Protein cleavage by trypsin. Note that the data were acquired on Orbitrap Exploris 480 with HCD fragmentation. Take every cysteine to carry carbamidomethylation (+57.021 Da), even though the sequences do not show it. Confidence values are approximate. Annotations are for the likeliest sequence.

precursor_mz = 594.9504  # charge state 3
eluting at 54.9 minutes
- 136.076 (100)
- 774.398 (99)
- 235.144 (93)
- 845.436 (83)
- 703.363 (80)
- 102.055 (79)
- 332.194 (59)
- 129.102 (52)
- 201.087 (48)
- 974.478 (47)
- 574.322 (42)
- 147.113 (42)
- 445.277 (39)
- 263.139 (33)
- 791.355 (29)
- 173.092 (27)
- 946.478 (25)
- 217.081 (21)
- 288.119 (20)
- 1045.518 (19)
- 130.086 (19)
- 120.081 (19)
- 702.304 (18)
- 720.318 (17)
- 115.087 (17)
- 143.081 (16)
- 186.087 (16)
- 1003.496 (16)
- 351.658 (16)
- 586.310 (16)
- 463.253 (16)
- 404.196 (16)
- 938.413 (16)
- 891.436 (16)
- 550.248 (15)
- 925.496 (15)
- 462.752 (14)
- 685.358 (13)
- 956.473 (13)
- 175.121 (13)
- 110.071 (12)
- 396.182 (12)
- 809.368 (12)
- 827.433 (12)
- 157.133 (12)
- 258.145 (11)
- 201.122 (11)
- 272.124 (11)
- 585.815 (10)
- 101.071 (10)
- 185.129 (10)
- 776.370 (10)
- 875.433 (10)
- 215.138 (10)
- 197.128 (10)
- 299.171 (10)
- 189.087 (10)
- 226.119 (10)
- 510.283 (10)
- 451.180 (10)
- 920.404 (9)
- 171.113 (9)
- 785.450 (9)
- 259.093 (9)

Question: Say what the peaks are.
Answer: imm Y = 136.076, y7 = 774.398, a2 = 235.144, y8 = 845.436, y6 = 703.363, imm E = 102.055, y3 = 332.194, y1-H2O = 129.102, internal EA = 201.087, y9 = 974.478, y5 = 574.322, y1 = 147.113, y4 = 445.277, b2 = 263.139, b8-H2O = 791.355, internal TA = 173.092, internal SE = 217.081, internal SEA = 288.119, y10 = 1045.518, y1-NH3 = 130.086, b7-H2O = 720.318, internal AA-CO = 115.087, internal AA = 143.081, internal GQ = 186.087, b9 = 938.413, b5 = 550.248, y6-H2O = 685.358, y9-H2O = 956.473, b8 = 809.368, y8-H2O = 827.433, y2-NH3 = 258.145, internal AEA = 272.124, imm Q = 101.071, internal IGQ = 299.171, internal ST = 189.087, internal YSEA = 451.180, b9-H2O = 920.404, internal IG = 171.113, internal EE = 259.093

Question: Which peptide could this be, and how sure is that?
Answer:
1. VYSEASTAEAAEEIGQK (0.99)